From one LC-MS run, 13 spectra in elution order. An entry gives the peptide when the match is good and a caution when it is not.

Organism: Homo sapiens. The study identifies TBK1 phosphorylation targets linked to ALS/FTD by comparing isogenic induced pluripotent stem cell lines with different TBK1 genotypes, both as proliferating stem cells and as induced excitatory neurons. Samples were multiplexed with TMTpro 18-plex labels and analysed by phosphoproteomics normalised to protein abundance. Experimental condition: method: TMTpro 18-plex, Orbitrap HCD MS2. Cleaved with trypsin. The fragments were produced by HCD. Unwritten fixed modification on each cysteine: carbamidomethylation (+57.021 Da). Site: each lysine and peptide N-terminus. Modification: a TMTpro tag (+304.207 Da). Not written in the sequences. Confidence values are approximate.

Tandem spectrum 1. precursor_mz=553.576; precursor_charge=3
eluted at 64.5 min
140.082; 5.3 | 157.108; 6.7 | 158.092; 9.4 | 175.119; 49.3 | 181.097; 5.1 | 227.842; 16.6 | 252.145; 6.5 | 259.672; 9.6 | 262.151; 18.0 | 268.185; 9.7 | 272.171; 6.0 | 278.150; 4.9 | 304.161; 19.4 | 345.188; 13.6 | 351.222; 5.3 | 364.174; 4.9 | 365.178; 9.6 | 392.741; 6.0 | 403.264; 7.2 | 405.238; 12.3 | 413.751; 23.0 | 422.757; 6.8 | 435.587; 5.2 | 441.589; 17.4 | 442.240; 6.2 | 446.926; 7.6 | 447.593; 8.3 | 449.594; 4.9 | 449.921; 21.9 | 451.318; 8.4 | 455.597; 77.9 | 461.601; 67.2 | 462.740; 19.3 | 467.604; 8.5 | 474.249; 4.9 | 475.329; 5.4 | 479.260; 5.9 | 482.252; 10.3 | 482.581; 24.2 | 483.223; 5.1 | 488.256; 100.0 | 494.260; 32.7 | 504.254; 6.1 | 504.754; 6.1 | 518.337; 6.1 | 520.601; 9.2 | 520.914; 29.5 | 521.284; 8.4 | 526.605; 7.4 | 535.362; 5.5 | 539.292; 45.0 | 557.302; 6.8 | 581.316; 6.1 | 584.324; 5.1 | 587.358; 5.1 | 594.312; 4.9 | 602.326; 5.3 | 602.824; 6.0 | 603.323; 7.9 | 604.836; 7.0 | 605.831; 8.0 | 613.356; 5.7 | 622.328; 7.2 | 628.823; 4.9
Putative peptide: GRS[+79.9663]RT[+79.9663]PPT[+79.9663]SR
How sure: 0.75
Could also be: GRS[+79.9663]RT[+79.9663]PPTS[+79.9663]R, probability 0.20
Too few site-determining ions to place the modification firmly.
Observed mass: 1657.706 Da
Assignments for the first candidate:
- 175.119: y1
- 262.151: y2
- 518.337: b2
- 259.672: b2^2+
- 157.108: y1-H2O
- 158.092: y1-NH3
- 345.188: y3-H3PO4
- 442.240: y4-H3PO4
- 539.292: y5-H3PO4
- 587.358: b3-H3PO4
- 462.740: b5-H3PO4^2+
- 520.914: precursor-H3PO4^3+

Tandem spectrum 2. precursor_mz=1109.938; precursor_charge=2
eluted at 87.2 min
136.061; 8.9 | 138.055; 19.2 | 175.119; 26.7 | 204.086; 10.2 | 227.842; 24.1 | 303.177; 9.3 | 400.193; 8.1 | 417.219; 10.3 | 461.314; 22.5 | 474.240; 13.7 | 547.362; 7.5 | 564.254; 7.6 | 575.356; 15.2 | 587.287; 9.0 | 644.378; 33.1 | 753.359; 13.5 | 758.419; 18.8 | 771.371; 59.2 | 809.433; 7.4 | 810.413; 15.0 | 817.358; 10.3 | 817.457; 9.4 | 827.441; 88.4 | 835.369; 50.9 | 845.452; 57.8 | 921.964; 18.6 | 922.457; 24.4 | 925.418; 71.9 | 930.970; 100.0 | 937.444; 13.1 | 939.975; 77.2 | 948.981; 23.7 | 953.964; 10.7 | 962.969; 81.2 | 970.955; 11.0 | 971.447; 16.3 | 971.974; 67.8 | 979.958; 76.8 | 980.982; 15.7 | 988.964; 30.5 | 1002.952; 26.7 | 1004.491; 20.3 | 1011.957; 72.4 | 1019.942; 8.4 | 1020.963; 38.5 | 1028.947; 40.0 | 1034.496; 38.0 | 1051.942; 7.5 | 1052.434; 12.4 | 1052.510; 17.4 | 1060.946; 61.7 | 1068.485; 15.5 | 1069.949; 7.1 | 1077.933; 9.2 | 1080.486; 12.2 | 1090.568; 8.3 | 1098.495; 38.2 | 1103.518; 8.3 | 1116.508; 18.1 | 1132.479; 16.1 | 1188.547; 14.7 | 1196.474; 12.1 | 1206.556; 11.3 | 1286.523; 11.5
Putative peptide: RNS[+79.9663]NS[+79.9663]PPS[+79.9663]PSSM[+15.9949]NQR
How sure: 0.90
Chemical formula: C72[13C]7H135N26[15N]2O38P3S | Calculated monoisotopic mass: 2217.8601 Da | Share of listed intensity explained: 30% | Observed mass: 2217.861 Da
Assignments:
- 175.119: y1
- 303.177: y2
- 417.219: y3
- 564.254: y4
- 835.369: y7
- 1196.474: y10
- 461.314: b1
- 575.356: b2
- 400.193: y3-NH3
- 587.287: y5-CH4SO
- 771.371: y7-CH4SO
- 817.358: y7-H2O
- 1098.495: y10-H3PO4
- 1132.479: y10-CH4SO
- 644.378: b3-H3PO4
- 758.419: b4-H3PO4
- 925.418: b5-H3PO4
- 1286.523: b8-H3PO4
- 547.362: a2
- 1060.946: precursor-H3PO4^2+
- 1077.933: precursor-CH4SO^2+

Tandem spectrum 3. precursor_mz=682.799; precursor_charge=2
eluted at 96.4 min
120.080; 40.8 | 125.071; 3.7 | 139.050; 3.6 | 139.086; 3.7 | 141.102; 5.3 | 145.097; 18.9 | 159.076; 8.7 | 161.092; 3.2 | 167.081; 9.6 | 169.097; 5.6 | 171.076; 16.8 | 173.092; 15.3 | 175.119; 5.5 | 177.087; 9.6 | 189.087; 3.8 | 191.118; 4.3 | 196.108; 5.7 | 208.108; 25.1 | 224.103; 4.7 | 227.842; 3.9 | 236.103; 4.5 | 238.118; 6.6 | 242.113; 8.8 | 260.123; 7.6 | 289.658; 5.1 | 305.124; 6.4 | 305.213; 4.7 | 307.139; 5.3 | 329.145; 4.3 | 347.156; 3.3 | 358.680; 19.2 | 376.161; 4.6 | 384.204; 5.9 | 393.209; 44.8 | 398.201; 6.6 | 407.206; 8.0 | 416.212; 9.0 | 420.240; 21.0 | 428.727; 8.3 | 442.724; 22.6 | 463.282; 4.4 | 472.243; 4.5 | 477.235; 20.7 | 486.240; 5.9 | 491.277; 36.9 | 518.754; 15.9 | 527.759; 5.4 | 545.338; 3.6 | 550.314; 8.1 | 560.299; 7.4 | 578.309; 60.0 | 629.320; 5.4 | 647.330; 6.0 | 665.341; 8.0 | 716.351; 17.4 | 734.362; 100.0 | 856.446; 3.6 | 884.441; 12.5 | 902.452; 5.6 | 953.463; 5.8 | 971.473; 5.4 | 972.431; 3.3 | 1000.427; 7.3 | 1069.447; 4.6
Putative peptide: DASSS[+79.9663]PASTAS
How sure: 0.99
Chemical formula: C45[13C]7H87N12[15N]2O26P | Calculated monoisotopic mass: 1363.5829 Da | Share of listed intensity explained: 40% | Observed mass: 1363.583 Da
Assignments:
- 177.087: y2
- 420.240: b1
- 491.277: b2
- 578.309: b3
- 665.341: b4
- 1000.427: b7
- 159.076: y2-H2O
- 260.123: y3-H2O
- 347.156: y4-H2O
- 560.299: b3-H2O
- 647.330: b4-H2O
- 734.362: b5-H3PO4
- 902.452: b7-H3PO4
- 1069.447: b8-H2O
- 463.282: a2
- 550.314: a3
- 972.431: a7
- 305.213: whole tag

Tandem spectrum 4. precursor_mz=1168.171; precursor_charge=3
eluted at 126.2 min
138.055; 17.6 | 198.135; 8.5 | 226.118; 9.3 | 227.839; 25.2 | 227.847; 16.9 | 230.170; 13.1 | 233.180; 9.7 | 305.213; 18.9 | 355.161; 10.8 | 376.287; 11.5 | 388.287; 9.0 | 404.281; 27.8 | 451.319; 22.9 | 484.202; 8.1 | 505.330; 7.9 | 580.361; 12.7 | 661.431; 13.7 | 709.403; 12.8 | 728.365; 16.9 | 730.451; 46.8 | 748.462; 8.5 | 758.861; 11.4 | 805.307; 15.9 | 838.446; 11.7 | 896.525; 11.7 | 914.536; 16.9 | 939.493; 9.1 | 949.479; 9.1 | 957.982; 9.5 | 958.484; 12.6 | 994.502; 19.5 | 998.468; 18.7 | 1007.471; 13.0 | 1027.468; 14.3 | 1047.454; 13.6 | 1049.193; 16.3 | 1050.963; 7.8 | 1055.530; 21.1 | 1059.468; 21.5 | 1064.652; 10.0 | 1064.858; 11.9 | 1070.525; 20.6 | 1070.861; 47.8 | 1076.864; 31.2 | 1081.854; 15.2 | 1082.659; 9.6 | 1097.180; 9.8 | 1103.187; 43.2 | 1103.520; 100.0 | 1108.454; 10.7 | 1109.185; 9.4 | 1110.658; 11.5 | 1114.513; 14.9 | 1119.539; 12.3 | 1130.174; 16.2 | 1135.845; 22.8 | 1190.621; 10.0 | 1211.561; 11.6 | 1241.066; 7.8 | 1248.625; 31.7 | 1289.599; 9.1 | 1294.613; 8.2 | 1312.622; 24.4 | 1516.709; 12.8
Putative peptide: unassigned
Observed mass: 3501.491 Da

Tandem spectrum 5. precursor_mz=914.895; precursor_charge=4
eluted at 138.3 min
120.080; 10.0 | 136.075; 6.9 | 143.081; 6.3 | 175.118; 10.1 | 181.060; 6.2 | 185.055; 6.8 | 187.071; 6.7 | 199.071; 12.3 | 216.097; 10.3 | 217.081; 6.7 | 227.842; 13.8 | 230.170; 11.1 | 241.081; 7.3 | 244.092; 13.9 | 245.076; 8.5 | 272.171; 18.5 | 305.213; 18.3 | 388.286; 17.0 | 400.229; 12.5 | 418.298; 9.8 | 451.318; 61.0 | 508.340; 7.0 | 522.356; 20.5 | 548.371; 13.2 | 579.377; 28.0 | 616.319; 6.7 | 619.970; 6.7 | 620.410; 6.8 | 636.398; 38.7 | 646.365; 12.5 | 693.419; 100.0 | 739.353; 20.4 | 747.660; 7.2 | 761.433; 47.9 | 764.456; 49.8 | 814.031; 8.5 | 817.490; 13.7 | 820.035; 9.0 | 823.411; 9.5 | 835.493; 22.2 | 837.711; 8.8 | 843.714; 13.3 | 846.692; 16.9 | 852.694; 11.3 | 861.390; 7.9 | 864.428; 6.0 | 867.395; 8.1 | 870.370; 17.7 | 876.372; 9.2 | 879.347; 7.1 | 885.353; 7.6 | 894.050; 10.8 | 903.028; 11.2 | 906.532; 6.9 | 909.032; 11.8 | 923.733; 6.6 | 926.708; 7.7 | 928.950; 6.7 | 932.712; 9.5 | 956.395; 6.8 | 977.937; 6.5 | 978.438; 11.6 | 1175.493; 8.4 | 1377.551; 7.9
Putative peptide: LVEDERS[+79.9663]DREET[+79.9663]ESS[+79.9663]EGEEAAAGGGAK
How sure: 0.30
Could also be: LVEDERS[+79.9663]DREET[+79.9663]ES[+79.9663]SEGEEAAAGGGAK, probability 0.30
Too few site-determining ions to place the modification firmly.
Observed mass: 3655.551 Da
Assignments for the first candidate:
- 451.318: y1
- 522.356: y2
- 579.377: y3
- 636.398: y4
- 693.419: y5
- 764.456: y6
- 835.493: y7
- 906.532: y8
- 418.298: b1
- 761.433: b4
- 977.937: b13-H3PO4^2+
- 143.081: internal AA
- 187.071: internal EG
- 199.071: internal ES-H2O
- 217.081: internal ES
- 245.076: internal ED
- 305.213: whole tag
- 978.438: b13-H3PO4^2+ isotope

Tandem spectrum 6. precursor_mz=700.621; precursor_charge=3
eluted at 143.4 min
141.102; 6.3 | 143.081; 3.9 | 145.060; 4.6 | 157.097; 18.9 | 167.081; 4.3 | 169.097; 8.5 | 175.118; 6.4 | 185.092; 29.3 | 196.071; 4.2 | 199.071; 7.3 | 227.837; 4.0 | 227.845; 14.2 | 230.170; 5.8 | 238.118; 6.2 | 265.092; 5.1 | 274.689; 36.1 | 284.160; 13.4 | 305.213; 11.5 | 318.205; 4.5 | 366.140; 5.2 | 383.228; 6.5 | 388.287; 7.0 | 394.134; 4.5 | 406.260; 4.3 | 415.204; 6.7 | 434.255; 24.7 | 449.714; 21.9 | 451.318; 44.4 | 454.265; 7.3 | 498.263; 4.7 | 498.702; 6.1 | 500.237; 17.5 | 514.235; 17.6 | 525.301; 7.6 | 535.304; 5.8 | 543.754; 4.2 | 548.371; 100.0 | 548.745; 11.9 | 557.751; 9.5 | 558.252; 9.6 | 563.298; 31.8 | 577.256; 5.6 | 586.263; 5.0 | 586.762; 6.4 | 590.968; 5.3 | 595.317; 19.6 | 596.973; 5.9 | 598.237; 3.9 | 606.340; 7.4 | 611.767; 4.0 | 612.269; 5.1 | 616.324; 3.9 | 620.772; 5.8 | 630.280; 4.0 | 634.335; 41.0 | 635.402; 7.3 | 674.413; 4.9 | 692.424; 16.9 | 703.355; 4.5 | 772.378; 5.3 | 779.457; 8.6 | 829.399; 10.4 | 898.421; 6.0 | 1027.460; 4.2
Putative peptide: EEAS[+79.9663]S[+79.9663]GS[+79.9663]ESGSPK
How sure: 0.85
Chemical formula: C64[13C]14H131N16[15N]4O40P3 | Calculated monoisotopic mass: 2098.8395 Da | Share of listed intensity explained: 57% | Observed mass: 2098.841 Da
Assignments:
- 451.318: y1
- 548.371: y2
- 274.689: y2^2+
- 635.402: y3
- 318.205: y3^2+
- 692.424: y4
- 779.457: y5
- 434.255: b1
- 563.298: b2
- 634.335: b3
- 674.413: y4-H2O
- 558.252: y8-NH3^2+
- 616.324: b3-H2O
- 703.355: b4-H3PO4
- 406.260: a1
- 535.304: a2
- 606.340: a3
- 145.060: internal SG
- 157.097: internal SP-CO
- 167.081: internal SP-H2O
- 185.092: internal SP
- 305.213: whole tag

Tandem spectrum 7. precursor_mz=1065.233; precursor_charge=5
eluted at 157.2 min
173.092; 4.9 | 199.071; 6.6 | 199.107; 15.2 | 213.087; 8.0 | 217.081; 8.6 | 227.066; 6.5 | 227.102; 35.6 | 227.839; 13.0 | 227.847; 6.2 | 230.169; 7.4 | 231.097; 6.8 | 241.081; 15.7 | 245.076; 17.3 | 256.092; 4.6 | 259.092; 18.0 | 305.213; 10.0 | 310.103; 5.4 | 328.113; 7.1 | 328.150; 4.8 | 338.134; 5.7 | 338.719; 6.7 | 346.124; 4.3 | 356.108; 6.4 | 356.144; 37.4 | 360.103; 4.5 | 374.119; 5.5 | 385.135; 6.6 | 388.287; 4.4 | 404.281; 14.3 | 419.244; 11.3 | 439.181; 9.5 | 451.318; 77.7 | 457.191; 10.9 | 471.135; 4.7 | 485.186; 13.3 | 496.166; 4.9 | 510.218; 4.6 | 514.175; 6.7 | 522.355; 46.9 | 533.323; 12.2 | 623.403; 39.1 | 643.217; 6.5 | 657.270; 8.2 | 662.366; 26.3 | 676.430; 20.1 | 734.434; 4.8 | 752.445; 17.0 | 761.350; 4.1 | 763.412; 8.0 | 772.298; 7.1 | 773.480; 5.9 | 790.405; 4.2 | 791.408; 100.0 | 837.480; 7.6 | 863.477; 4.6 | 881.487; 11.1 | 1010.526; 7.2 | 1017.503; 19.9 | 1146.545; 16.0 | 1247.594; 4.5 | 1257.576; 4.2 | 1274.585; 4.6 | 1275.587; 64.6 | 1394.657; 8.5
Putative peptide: VEEEPEEEPEETAEDTTEDTEQDEDEEM[+15.9949]DVGT[+79.9663]DEEEETAK with an M+1 precursor
How sure: 0.50
Could also be: VEEEPEEEPEET[+79.9663]AEDTTEDTEQDEDEEM[+15.9949]DVGTDEEEETAK with an M+1 precursor, probability 0.10; VEEEPEEEPEETAEDT[+79.9663]TEDTEQDEDEEM[+15.9949]DVGTDEEEETAK with an M+1 precursor, probability 0.10; VEEEPEEEPEETAEDTT[+79.9663]EDTEQDEDEEM[+15.9949]DVGTDEEEETAK with an M+1 precursor, probability 0.10
Too few site-determining ions to place the modification firmly.
Observed mass: 5321.129 Da (M+1 peak)
Assignments for the first candidate:
- 451.318: y1
- 522.355: y2
- 623.403: y3
- 752.445: y4
- 881.487: y5
- 1010.526: y6
- 404.281: b1
- 533.323: b2
- 662.366: b3
- 791.408: b4
- 1017.503: b6
- 1146.545: b7
- 1275.587: b8
- 734.434: y4-H2O
- 863.477: y5-H2O
- 1394.657: y10-H3PO4
- 1257.576: b8-H2O
- 763.412: a4
- 1247.594: a8
- 173.092: internal TA
- 199.071: internal DT-H2O
- 199.107: internal EP-CO
- 213.087: internal ET-H2O
- 217.081: internal DT
- 227.066: internal ED-H2O
- 227.102: internal EP
- 231.097: internal ET
- 241.081: internal EE-H2O
- 245.076: internal ED
- 259.092: internal EE
- 328.113: internal EDT-H2O
- 338.134: internal EEP-H2O
- 346.124: internal EDT
- 356.108: internal EDE-H2O
- 356.144: internal EEP
- 360.103: internal DED
- 374.119: internal EDE
- 457.191: internal PEET
- 485.186: internal EEEP
- 657.270: internal PEETAE
- 305.213: whole tag

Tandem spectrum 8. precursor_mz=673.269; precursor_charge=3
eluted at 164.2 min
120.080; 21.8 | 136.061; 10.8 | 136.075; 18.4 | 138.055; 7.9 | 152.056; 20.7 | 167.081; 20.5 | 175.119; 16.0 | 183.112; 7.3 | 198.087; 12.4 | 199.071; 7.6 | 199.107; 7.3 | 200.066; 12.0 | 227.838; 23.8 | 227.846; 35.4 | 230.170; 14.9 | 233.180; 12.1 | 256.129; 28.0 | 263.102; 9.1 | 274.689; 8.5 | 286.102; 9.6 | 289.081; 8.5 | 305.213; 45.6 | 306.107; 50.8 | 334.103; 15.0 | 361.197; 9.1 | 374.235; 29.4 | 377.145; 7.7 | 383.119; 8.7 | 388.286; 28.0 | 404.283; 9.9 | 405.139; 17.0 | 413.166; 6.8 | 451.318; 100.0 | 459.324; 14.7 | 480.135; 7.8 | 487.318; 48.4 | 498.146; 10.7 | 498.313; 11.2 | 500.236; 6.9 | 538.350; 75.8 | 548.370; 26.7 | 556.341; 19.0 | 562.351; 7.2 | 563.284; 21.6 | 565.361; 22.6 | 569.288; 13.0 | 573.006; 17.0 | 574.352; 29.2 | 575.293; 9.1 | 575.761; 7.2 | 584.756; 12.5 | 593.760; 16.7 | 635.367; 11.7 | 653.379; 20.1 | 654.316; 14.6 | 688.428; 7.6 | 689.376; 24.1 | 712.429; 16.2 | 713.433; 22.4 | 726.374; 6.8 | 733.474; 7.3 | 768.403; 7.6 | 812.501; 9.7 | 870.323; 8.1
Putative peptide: S[+79.9663]LSDS[+79.9663]ES[+79.9663]DDSK
How sure: 0.95
Chemical formula: C60[13C]14H125N14[15N]4O40P3 | Calculated monoisotopic mass: 2016.7864 Da | Share of listed intensity explained: 32% | Observed mass: 2016.785 Da
Assignments:
- 451.318: y1
- 538.350: y2
- 653.379: y3
- 768.403: y4
- 635.367: y3-H2O
- 487.318: b2-H3PO4
- 574.352: b3-H3PO4
- 654.316: b3-H2O
- 689.376: b4-H3PO4
- 305.213: whole tag

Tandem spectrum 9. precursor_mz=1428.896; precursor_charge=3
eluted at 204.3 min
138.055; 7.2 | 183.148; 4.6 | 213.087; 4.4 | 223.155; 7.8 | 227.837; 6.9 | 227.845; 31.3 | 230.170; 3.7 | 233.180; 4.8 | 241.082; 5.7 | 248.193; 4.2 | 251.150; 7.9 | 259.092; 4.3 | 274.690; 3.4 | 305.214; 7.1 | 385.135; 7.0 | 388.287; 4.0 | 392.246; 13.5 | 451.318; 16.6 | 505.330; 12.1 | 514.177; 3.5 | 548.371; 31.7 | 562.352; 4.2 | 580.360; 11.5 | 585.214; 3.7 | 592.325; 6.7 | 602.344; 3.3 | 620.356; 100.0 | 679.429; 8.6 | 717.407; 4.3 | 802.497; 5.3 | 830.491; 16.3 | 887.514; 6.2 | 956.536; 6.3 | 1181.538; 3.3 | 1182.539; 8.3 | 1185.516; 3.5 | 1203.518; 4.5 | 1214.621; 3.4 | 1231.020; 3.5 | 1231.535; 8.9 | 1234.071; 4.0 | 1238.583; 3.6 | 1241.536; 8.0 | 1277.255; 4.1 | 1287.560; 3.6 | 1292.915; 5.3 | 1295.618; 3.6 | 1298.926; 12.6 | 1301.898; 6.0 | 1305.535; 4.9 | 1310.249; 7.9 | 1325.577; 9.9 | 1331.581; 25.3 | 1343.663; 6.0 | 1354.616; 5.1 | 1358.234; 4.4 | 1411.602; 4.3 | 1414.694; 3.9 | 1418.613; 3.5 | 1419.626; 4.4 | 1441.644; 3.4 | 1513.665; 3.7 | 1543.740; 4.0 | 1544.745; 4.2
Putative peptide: SLDPLGS[+79.9663]EEEAEAS[+79.9663]EDDS[+79.9663]LHLLGGGGRDS[+79.9663]EEEM[+15.9949]LA
How sure: 0.90
Chemical formula: C156[13C]7H263N41[15N]2O81P4S | Calculated monoisotopic mass: 4283.6629 Da | Share of listed intensity explained: 39% | Observed mass: 4283.666 Da
Assignments:
- 392.246: b1
- 505.330: b2
- 620.356: b3
- 717.407: b4
- 830.491: b5
- 887.514: b6
- 1441.644: b10
- 1305.535: y13-H3PO4
- 1418.613: y14-H3PO4
- 602.344: b3-H2O
- 956.536: b7-H3PO4
- 1214.621: b9-H3PO4
- 1343.663: b10-H3PO4
- 1414.694: b11-H3PO4
- 1543.740: b12-H3PO4
- 802.497: a5
- 305.214: whole tag
- 1419.626: y14-H3PO4 isotope
- 1544.745: b12-H3PO4 isotope

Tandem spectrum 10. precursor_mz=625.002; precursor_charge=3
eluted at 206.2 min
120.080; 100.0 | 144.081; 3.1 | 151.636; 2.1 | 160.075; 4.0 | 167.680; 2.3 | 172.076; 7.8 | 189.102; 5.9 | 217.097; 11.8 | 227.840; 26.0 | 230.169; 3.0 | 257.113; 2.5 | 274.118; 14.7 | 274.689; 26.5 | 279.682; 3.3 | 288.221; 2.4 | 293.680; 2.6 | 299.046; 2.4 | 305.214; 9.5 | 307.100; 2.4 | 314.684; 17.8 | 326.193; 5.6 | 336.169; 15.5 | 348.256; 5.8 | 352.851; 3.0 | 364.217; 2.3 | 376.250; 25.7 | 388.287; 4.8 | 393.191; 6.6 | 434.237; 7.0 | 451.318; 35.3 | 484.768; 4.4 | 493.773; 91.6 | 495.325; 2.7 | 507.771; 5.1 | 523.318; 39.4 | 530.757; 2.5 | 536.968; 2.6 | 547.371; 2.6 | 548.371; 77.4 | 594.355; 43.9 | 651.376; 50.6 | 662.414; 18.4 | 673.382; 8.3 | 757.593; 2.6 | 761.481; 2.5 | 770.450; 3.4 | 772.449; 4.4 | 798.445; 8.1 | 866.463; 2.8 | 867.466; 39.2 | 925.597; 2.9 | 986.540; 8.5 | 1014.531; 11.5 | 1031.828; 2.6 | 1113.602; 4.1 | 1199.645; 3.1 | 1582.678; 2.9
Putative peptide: AFAGFS[+79.9663]FVNPK
How sure: 0.99
Chemical formula: C74[13C]14H132N15[15N]4O23P | Calculated monoisotopic mass: 1871.9832 Da | Share of listed intensity explained: 62% | Observed mass: 1871.984 Da
Assignments:
- 451.318: y1
- 548.371: y2
- 274.689: y2^2+
- 662.414: y3
- 761.481: y4
- 376.250: b1
- 523.318: b2
- 594.355: b3
- 651.376: b4
- 798.445: b5
- 867.466: b6-H3PO4
- 1014.531: b7-H3PO4
- 1113.602: b8-H3PO4
- 348.256: a1
- 495.325: a2
- 770.450: a5
- 120.080: F immonium
- 305.214: whole tag

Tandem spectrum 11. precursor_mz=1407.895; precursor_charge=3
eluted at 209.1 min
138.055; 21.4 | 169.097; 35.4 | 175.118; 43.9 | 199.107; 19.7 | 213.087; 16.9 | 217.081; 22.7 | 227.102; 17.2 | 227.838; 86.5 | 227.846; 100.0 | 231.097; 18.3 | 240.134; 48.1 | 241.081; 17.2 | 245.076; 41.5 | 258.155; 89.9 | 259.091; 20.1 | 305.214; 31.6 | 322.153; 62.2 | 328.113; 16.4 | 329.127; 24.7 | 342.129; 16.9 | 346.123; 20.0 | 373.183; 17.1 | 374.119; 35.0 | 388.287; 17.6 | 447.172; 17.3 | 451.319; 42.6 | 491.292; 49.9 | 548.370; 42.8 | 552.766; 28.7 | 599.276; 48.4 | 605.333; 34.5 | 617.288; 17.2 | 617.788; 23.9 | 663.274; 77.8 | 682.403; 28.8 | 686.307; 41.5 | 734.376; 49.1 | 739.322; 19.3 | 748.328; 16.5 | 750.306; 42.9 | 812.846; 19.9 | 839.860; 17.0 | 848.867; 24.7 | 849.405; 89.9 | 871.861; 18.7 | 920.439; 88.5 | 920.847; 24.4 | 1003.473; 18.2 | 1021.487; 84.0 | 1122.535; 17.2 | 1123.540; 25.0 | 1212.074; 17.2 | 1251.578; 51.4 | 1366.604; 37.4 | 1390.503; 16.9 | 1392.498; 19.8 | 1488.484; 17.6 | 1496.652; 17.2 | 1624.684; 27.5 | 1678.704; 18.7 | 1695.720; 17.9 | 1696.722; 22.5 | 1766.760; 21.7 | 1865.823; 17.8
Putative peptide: WNEDATTEDEEAAVGLSCPAALTDS[+79.9663]EDES[+79.9663]PEDM[+15.9949]R with an M+1 precursor
How sure: 0.45
Could also be: WNEDATTEDEEAAVGLSCPAALT[+79.9663]DS[+79.9663]EDESPEDM[+15.9949]R with an M+1 precursor, probability 0.40; WNEDATTEDEEAAVGLSCPAALT[+79.9663]DSEDES[+79.9663]PEDM[+15.9949]R with an M+1 precursor, probability 0.10
Too few site-determining ions to place the modification firmly.
Observed mass: 4220.663 Da (M+1 peak)
Assignments for the first candidate:
- 175.118: y1
- 322.153: y2
- 663.274: y5
- 491.292: b1
- 605.333: b2
- 734.376: b3
- 849.405: b4
- 920.439: b5
- 1021.487: b6
- 1122.535: b7
- 1251.578: b8
- 1366.604: b9
- 1624.684: b11
- 1695.720: b12
- 1766.760: b13
- 1865.823: b14
- 258.155: y2-CH4SO
- 373.183: y3-CH4SO
- 599.276: y5-CH4SO
- 1488.484: y12-H3PO4
- 920.847: y16-H3PO4^2+
- 1003.473: b6-H2O
- 1678.704: b12-NH3
- 240.134: internal PAA
- 328.113: internal TED-H2O
- 329.127: internal CPA
- 342.129: internal PED
- 346.123: internal TED
- 374.119: internal EDE
- 447.172: internal TTED
- 305.214: whole tag
- 1123.540: b7 isotope
- 1696.722: b12 isotope

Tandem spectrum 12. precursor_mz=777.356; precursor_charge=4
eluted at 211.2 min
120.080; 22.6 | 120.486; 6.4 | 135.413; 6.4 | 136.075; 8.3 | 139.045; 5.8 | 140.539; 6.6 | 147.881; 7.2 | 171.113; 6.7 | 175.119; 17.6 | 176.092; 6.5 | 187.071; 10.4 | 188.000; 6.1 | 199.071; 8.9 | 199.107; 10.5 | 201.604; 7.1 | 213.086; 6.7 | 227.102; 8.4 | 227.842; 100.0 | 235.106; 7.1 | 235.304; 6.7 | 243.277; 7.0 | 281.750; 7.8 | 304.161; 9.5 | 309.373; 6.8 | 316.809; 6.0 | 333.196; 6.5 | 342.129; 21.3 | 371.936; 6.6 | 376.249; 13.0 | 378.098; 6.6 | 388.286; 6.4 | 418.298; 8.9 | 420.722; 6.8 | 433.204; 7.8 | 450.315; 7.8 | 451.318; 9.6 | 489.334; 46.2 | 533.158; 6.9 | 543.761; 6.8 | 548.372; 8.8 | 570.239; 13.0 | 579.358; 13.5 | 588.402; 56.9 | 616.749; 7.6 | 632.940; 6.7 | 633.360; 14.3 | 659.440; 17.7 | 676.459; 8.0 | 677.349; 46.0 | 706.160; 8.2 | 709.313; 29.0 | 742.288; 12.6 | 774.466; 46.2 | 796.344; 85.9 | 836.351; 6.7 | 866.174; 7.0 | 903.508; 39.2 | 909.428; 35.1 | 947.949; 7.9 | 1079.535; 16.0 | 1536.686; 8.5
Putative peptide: ALVADEPEDLDT[+79.9663]EDEGLISFEEER with an M+1 precursor
How sure: 0.99
Chemical formula: C123[13C]7H203N28[15N]2O55P | Calculated monoisotopic mass: 3104.3923 Da | Share of listed intensity explained: 54% | Observed mass: 3105.395 Da (M+1 peak)
Assignments:
- 175.119: y1
- 304.161: y2
- 433.204: y3
- 709.313: y5
- 796.344: y6
- 909.428: y7
- 1079.535: y9
- 376.249: b1
- 489.334: b2
- 588.402: b3
- 659.440: b4
- 774.466: b5
- 903.508: b6
- 171.113: internal VA
- 187.071: internal AD
- 199.107: internal EP-CO
- 227.102: internal EP
- 235.106: internal SF
- 342.129: internal DEP
- 570.239: internal PEDLD
- 120.080: F immonium

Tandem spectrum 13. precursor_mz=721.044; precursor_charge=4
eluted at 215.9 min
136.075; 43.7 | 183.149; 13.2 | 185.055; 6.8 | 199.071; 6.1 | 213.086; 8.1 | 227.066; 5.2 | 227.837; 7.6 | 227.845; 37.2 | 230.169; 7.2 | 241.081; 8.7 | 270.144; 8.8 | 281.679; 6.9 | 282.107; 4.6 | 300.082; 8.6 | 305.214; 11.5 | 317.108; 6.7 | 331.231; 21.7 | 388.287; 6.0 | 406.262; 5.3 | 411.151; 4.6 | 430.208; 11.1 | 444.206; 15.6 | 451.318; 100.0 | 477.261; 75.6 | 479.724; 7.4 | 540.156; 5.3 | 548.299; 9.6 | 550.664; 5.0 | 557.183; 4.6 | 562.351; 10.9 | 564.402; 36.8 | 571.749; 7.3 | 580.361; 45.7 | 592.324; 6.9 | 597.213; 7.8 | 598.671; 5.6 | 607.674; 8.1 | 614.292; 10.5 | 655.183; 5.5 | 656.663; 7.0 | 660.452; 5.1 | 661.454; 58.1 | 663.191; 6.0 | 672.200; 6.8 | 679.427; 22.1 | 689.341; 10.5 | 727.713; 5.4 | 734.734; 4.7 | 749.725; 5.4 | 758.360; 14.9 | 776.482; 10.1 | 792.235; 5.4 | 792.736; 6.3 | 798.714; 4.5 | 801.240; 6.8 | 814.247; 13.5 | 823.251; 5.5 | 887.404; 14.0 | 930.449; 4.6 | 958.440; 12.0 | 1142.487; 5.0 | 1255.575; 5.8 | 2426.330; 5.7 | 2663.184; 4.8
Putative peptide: GDPDS[+79.9663]EADS[+79.9663]IDS[+79.9663]DQEDPLK
How sure: 0.98
Chemical formula: C97[13C]14H178N23[15N]4O55P3 | Calculated monoisotopic mass: 2880.1526 Da | Share of listed intensity explained: 44% | Observed mass: 2880.147 Da
Assignments:
- 451.318: y1
- 564.402: y2
- 661.454: y3
- 331.231: y3^2+
- 776.482: y4
- 477.261: b2
- 689.341: b4
- 758.360: b5-H3PO4
- 887.404: b6-H3PO4
- 958.440: b7-H3PO4
- 213.086: internal DP
- 305.214: whole tag